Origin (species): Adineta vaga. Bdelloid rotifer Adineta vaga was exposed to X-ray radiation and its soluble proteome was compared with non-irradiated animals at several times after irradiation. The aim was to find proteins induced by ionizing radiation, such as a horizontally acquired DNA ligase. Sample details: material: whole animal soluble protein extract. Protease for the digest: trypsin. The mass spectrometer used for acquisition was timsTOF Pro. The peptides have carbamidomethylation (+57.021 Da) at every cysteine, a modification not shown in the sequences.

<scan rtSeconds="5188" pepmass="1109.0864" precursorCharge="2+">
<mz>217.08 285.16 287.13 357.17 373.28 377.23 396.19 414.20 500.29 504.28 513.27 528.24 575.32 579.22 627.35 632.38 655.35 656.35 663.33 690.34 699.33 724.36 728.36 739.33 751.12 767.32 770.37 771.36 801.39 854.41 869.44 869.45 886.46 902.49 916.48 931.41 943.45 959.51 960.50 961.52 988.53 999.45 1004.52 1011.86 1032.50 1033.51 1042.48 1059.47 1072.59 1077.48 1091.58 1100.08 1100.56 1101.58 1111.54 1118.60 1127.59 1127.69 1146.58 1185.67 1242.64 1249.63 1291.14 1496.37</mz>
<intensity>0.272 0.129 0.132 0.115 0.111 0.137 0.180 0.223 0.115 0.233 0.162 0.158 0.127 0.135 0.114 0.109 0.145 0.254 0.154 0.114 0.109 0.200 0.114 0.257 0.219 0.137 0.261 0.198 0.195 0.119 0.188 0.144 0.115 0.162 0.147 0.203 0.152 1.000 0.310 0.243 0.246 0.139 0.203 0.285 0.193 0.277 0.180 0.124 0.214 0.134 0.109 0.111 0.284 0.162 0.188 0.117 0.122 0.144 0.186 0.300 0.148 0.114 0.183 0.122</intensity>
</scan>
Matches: {"LENGIQDVYILGEDEGVILK": "toss-up, 50%", "LENGIQDVYILGEDEGVIIK": "toss-up, 50%"}
Fragment annotation (top candidate): {"y9": 959.51, "y11": 1185.67, "parent-NH3++": 1100.56, "b7": 770.37, "b4": 414.20, "y10": 1072.59, "b9": 1032.50, "b8": 869.44, "b4-H2O": 396.19, "y8": 902.49, "b6": 655.35, "int NGI": 285.16, "b10-H2O": 1127.59, "b3": 357.17, "a6": 627.35, "y3": 373.28, "parent-H2O++": 1100.08}